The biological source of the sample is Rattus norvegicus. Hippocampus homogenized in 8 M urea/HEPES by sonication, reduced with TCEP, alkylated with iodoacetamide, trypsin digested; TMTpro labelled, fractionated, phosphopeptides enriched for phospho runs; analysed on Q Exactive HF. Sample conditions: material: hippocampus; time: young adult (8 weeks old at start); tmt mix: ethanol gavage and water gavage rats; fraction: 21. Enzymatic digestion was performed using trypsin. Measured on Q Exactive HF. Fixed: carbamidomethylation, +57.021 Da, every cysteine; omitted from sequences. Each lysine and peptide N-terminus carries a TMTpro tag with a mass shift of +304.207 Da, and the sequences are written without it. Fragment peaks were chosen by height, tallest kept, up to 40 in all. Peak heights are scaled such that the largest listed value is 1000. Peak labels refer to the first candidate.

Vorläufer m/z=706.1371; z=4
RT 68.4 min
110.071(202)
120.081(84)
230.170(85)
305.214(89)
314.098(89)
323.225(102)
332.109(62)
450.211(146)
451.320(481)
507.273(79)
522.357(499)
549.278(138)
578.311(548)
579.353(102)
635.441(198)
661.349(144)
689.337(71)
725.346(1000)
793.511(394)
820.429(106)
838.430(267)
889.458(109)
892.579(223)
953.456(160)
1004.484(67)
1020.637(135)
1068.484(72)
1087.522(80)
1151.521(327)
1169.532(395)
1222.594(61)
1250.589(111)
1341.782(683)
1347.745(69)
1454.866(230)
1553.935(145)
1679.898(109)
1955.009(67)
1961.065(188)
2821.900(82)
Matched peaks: 451.320 (y1+), 522.357 (y2+), 635.441 (y3+), 793.511 (y5+), 892.579 (y6+), 1020.637 (y7+), 579.353 (y8++), 1341.782 (y10+), 1454.866 (y11+), 1553.935 (y12+), 507.273 (b2+), 578.311 (b3+), 725.346 (b4+), 838.430 (b5+), 953.456 (b6+), 1068.484 (b7+), 1169.532 (b8+), 661.349 (b4-CH4SO+), 889.458 (b6-CH4SO+), 1004.484 (b7-CH4SO+), 1151.521 (b8-H2O+), 1250.589 (b9-H2O+), 314.098 (internal DDT-H2O), 332.109 (internal DDT), 450.211 (internal PSHQ), 549.278 (internal PSHQV), 110.071 (H immonium), 305.214 (cleaved tag)
Interpretation: DSAM(ox)IDDTVVIPSHQVSALAK [99%]
Molecular formula: C110[13C]14H207N27[15N]4O40S
Matched intensity: 87%
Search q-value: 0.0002
Protein match: Ankyrin 2 (Ank2, F1M5N3)
Order not shown by the fragments: D1-S2, P12-S13, S17-A18